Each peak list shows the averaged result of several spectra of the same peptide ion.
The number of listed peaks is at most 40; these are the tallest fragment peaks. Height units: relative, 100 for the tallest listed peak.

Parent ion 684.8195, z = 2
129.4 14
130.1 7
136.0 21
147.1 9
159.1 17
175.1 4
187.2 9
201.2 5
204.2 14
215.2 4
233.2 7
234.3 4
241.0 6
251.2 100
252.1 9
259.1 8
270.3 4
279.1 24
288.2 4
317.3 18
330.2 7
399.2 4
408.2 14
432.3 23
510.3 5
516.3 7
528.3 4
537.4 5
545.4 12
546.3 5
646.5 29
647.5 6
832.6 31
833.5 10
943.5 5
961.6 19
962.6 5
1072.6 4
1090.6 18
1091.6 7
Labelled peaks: y1 (147.1) | y2 (204.2) | y3 (317.3) | y4 (432.3) | y5 (545.4) | y6 (646.5) | y7 (832.6) | y8 (961.6) | y9 (1090.6) | b2 (279.1) | b3 (408.2) | y2-NH3 (187.2) | y5-NH3 (528.3) | y8-H2O (943.5) | y9-H2O (1072.6) | a2 (251.2) | imm Y (136.0) | imm W (159.1) | y5 isotope (546.3) | y6 isotope (647.5) | y7 isotope (833.5) | y8 isotope (962.6) | y9 isotope (1091.6)
ID: DYEEWTIDLGK
Estimated confidence: 99%
Share of listed intensity explained: 79%
Order taken from the database: D1-Y2

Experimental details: Sample organism: Zea mays. Tandem mass spectra were obtained by HCD. Low-resolution MS/MS; allow 0.5 m/z on fragment masses.